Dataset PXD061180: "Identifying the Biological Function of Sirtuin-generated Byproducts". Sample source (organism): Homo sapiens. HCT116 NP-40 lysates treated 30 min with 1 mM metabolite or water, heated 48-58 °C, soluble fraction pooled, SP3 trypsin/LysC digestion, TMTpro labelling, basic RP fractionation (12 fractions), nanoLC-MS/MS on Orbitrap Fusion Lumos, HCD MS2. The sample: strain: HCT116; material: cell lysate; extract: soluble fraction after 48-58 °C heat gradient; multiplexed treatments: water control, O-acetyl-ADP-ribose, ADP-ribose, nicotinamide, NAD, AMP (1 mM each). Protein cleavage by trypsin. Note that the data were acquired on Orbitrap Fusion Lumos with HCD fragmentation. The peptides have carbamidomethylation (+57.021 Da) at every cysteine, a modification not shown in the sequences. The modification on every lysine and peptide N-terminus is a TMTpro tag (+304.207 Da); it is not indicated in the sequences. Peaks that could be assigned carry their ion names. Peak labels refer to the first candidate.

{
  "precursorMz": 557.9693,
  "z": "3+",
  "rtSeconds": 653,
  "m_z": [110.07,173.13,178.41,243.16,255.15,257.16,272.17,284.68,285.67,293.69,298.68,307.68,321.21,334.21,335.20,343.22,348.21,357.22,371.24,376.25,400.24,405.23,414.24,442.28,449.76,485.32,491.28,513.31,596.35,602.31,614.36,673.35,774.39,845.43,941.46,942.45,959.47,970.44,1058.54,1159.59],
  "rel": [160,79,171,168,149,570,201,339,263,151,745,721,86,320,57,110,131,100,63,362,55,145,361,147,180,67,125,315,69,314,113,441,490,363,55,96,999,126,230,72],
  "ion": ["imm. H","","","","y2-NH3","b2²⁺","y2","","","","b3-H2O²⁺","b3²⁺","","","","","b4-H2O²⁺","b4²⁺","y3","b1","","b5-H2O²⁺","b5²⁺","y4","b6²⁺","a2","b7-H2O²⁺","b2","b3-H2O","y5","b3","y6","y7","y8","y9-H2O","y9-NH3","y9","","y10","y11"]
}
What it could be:
1. AHTVNATACAVPR, probability 0.99
Modifications: only the fixed ones
Formula: C64[13C]7H119N21[15N]2O21S
Bond coverage: 11 of 12